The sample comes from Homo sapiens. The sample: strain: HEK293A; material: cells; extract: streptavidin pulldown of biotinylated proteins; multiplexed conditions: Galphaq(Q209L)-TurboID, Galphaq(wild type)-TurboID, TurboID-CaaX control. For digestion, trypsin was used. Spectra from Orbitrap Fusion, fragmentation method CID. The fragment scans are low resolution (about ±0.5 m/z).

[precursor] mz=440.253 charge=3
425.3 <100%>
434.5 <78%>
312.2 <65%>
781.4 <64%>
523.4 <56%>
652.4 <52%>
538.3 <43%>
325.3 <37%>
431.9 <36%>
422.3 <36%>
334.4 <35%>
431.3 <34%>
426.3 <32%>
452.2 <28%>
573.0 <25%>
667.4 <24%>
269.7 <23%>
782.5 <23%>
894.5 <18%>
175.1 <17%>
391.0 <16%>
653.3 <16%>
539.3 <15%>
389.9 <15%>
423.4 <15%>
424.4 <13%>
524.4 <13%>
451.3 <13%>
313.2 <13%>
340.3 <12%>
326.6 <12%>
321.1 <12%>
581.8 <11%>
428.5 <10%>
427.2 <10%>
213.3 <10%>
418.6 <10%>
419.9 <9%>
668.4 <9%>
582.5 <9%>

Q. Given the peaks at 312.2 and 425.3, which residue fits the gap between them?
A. Observed difference: 113.1. Matching residue: leucine or isoleucine (L/I). Residue mass: 113.1.

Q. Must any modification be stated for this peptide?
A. Yes. To be listed: a TMTpro tag on the N-terminus.

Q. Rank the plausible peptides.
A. (+304.21)-FAEELIHR
P(correct): 0.99

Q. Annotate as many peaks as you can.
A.
* 175.1 = y(1)+
* 312.2 = y(2)+
* 425.3 = y(3)+
* 213.3 = y(3)++
* 538.3 = y(4)+
* 269.7 = y(4)++
* 667.4 = y(5)+
* 334.4 = y(5)++
* 452.2 = b(1)+
* 523.4 = b(2)+
* 652.4 = b(3)+
* 781.4 = b(4)+
* 894.5 = b(5)+
* 573.0 = b(7)++
* 389.9 = y(6)-H2O++
* 426.3 = y(3)+ isotope
* 524.4 = b(2)+ isotope
* 539.3 = y(4)+ isotope
* 653.3 = b(3)+ isotope
* 668.4 = y(5)+ isotope
* 782.5 = b(4)+ isotope